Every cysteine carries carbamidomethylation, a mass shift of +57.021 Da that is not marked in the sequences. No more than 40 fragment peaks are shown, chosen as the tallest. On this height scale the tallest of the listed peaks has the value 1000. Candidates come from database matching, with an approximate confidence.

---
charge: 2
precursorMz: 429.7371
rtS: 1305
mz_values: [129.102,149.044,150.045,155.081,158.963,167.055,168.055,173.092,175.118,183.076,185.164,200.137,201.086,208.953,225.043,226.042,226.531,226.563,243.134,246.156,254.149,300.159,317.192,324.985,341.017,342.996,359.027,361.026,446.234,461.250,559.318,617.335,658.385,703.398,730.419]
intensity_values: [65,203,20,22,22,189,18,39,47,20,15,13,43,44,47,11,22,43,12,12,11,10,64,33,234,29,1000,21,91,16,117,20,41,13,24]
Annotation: y(1) +R at 175.118, y(2) +A at 246.156, y(3) +A at 317.192, y(4) +E at 446.234, y(5) +L at 559.318, y(6) +V at 658.385, b(2) +EA at 201.086, b(2)-H2O at 183.076, a(2) at 173.092
Peptide matches:
#1 EAVLEAAR: 99%
Mods: none
Molecular formula: C36H63N11O13
Mass error: -1.2 ppm
Matched intensity: 18%
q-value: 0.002
From protein: Proteasome subunit alpha type (FOMPIDRAFT_1022685, S8FND5)
Order not fixed by the main ion series: E1-A2

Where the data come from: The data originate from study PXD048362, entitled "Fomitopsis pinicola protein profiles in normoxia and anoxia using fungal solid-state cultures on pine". In terms of species, the sample is from Fomitopsis pinicola. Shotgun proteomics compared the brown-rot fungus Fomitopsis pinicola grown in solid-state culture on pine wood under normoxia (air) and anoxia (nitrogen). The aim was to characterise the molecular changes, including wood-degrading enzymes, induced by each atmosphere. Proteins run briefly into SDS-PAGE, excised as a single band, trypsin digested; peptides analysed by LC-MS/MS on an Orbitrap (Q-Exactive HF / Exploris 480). Enzymatic digestion was performed using trypsin. The data come from Orbitrap Exploris 480.